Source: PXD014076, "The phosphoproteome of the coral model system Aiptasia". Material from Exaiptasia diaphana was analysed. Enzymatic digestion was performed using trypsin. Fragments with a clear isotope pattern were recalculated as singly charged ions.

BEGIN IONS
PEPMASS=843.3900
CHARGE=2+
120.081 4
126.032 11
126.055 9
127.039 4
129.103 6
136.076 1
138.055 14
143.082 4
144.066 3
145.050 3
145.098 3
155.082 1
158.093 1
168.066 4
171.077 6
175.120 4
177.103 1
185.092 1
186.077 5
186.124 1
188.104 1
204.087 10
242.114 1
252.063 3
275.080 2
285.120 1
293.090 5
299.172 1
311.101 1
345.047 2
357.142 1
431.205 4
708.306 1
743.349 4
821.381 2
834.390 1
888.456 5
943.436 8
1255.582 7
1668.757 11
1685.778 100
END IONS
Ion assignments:
| m/z | ion |
|---|---|
| 175.120 | y1 +R |
| 943.436 | y10 |
| 1255.582 | y13 +PSQ |
| 431.205 | b3 +(pyro)-QYR |
| 743.349 | b6 +PSQ |
| 158.093 | y1-17 |
| 834.390 | prec-18^2 |
| 1685.778 | prec |
| 136.076 | imm(Y) |
Top candidate: (pyro)-QYRPSQPTGNNNGGGR (prob. 0.60); or none of these (prob. 0.40)
Precursor neutral mass: 1684.765 Da